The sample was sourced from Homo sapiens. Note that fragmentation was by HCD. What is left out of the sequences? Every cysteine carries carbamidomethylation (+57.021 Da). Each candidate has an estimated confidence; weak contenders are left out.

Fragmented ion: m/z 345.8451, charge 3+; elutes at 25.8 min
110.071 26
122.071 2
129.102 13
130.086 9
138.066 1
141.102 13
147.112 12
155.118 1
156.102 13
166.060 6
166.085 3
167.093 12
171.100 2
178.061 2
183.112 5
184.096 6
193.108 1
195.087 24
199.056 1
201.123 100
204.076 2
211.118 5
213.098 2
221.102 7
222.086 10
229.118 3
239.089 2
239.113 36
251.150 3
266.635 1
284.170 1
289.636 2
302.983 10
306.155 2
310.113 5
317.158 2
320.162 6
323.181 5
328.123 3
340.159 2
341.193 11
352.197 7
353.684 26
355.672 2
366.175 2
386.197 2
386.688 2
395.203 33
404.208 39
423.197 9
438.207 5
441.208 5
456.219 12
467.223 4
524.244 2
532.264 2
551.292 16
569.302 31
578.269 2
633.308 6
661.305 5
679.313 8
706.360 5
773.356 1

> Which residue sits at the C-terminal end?
Lysine [K].

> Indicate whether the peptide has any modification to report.
None to report.

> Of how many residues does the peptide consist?
Residues: 9.

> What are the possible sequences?
DITHLDGHK
How sure: near certain

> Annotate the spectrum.
mz,ion
110.07,imm(H)
129.10,y1-H2O
130.09,y1-NH3
147.11,y1
167.09,internal GH-CO
171.10,y3²⁺
195.09,internal GH
201.12,a2
211.12,internal TH-CO
221.10,internal TH-H2O
229.12,b2
239.11,internal TH
251.15,internal HL
284.17,y2
310.11,internal DGH
323.18,y3-H2O
341.19,y3
352.20,internal ITH
353.68,y6²⁺
366.18,internal HLD
395.20,y7-H2O²⁺
404.21,y7²⁺
423.20,internal HLDG
438.21,y4-H2O
456.22,y4
467.22,b4
551.29,y5-H2O
569.30,y5
706.36,y6

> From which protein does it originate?
DnaJ homolog subfamily B member 11 (DNAJB11, Q9UBS4), residues 276 to 284.

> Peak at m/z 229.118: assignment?
The peak at m/z 229.118 belongs to b2, i.e. the first 2 residues (DI), charge 1+.

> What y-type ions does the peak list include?
y1, y2, y3, y4, y5, y6 and y7.